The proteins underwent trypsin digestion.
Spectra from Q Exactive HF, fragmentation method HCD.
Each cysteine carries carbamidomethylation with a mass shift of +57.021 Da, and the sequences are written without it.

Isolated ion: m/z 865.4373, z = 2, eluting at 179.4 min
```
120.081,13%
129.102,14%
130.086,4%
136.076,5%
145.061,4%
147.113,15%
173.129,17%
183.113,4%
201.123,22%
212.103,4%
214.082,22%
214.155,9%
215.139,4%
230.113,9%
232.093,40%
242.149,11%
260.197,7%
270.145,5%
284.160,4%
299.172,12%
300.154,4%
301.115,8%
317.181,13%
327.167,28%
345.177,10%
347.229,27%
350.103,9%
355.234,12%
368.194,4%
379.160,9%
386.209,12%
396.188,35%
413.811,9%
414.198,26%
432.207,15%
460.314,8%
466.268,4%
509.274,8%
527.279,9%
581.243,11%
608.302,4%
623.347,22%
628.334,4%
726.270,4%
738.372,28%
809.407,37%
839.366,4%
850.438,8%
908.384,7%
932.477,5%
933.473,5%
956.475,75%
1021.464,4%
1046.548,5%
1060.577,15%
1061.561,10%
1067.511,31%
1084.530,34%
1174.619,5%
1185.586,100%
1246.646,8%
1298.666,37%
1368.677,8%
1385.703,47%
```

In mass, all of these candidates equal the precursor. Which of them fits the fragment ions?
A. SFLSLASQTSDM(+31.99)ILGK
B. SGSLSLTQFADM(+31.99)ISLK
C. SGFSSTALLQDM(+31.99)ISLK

Answer: B
Number of matched b and y ions: 1 for A, 16 for B and 8 for C.

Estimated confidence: 0.90
Fragment ions: 1185.586: y10, 956.475: y8, 1385.703: y12, 232.093: b3, 1298.666: y11, 809.407: y7, 1084.530: y9, 1067.511: y9-NH3, 327.167: b4-H2O, 738.372: y6, 347.229: y3, 414.198: b5-H2O, 201.123: internal SL, 214.082: b3-H2O, 623.347: y5, 173.129: internal SL-CO, 147.113: y1, 432.207: b5, 129.102: y1-H2O, 120.081: F immonium, 317.181: a4, 345.177: b4, 527.279: b6-H2O, 350.103: internal ADM(+31.99), 230.113: internal TQ, 1368.677: y12-NH3, 460.314: y4, 260.197: y2, 183.113: internal SL-H2O, 130.086: y1-NH3, 212.103: internal TQ-H2O, 145.061: b2, 215.139: internal LT, 628.334: b7-H2O